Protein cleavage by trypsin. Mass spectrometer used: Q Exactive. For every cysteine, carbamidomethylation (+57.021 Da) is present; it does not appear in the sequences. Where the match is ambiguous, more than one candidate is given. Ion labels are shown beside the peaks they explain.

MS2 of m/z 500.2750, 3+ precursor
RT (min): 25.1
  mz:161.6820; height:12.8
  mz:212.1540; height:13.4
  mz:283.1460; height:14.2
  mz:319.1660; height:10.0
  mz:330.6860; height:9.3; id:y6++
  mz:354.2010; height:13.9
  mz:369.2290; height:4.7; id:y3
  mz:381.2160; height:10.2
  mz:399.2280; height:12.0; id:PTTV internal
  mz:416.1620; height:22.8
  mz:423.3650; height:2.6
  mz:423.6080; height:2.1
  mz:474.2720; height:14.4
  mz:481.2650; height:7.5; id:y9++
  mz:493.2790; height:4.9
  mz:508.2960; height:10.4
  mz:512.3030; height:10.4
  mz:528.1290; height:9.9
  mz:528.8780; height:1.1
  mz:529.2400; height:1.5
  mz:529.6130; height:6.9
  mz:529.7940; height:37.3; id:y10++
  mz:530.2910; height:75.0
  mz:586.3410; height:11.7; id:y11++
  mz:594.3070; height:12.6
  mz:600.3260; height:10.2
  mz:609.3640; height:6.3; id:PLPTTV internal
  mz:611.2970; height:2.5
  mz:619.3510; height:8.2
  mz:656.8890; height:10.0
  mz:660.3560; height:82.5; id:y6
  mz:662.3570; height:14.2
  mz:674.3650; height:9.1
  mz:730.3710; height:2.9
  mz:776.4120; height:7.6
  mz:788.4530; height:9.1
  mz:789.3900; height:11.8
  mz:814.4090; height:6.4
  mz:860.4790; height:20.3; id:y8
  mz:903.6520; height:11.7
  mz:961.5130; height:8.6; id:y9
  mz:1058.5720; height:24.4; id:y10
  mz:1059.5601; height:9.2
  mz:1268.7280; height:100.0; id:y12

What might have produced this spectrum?
TEPLPTTVPGHPPR - 0.99

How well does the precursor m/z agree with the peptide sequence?
The calculated value is m/z 500.2719, and the resulting error is +6.1 ppm.